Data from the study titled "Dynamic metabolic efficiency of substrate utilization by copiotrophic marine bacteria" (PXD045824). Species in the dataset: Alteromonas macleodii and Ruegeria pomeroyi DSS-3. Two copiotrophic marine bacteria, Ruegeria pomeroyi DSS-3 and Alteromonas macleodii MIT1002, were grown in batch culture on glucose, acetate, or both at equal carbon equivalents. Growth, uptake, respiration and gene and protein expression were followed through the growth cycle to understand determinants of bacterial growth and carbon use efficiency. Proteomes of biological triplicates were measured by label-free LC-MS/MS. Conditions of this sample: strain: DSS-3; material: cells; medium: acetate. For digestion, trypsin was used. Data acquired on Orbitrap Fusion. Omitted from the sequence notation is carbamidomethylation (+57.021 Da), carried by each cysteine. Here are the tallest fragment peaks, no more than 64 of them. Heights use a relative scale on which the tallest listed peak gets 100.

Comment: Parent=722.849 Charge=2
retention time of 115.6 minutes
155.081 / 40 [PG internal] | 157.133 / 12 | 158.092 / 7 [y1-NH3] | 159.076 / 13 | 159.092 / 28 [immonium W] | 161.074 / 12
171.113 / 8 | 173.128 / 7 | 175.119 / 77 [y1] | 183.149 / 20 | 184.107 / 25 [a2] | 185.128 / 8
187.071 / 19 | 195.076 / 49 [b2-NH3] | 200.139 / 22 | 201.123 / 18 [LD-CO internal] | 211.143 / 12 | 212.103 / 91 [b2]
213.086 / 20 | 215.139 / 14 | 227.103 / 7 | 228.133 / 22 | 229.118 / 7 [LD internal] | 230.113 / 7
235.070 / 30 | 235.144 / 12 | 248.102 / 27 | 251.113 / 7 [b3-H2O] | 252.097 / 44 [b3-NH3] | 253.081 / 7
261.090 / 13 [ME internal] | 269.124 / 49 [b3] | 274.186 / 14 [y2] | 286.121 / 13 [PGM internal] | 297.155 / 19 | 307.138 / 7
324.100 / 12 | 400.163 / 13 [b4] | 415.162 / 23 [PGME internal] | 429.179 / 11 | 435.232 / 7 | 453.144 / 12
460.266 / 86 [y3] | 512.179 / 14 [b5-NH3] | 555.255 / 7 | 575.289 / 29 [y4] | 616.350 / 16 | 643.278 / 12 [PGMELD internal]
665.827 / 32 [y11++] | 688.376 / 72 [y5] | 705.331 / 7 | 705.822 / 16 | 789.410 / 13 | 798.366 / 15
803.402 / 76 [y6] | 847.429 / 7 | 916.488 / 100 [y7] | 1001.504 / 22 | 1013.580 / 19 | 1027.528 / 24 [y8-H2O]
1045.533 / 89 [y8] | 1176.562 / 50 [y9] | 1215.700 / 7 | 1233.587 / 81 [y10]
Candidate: NPGMELDLDWVR
Probability: 0.99
PTMs: none | Molecular formula: C63H97N17O20S | Theoretical neutral mass: 1443.6816 Da | Protein: Deoxyribose-phosphate aldolase (deoC, Q5LN45) | Observed mass: 1443.683 Da | Residues whose order the peaks leave open: none